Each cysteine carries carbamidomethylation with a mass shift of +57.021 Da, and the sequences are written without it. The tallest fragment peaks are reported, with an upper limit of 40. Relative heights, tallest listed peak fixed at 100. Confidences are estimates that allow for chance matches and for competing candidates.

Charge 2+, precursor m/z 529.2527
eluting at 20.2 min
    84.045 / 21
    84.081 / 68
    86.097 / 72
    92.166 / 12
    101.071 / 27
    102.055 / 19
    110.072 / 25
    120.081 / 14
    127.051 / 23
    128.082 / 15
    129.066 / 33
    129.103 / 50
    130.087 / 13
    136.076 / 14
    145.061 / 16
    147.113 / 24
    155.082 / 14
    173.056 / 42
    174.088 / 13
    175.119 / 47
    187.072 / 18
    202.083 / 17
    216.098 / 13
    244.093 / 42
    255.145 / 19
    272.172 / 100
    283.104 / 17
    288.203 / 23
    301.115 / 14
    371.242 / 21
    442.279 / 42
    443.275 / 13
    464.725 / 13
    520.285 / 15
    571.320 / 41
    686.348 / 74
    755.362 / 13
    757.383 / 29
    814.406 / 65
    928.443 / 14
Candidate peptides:
  GDAGADEAVPR (99%)
Modified residues: none
Molecular formula: C42H68N14O18
Calculated monoisotopic mass: 1056.4836 Da
Bonds covered: 9 of 10
Organism: Mus musculus
Neutral mass: 1056.491 Da
Stretches of unproven order: G1-D2
Annotation: 272.172 y2; 686.348 y6; 814.406 y8; 175.119 y1; 244.093 b3; 173.056 b2; 442.279 y4; 571.320 y5; 129.066 internal AG; 757.383 y7; 101.071 internal AG-28; 84.045 Imm-E-18; 371.242 y3; 255.145 y2-17; 102.055 Imm-E; 187.072 internal DA; 283.104 b4-18; 145.061 a2; 301.115 b4; 216.098 a3

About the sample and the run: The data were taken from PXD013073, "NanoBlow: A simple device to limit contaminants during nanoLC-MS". organism=Mus musculus. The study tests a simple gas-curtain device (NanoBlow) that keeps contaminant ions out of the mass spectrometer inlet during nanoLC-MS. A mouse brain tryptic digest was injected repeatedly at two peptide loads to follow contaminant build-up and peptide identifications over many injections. Sample conditions: material: brain tryptic digest; dose: 100 ng peptide injected. Enzyme: trypsin. Data were collected with HCD fragmentation on Q Exactive.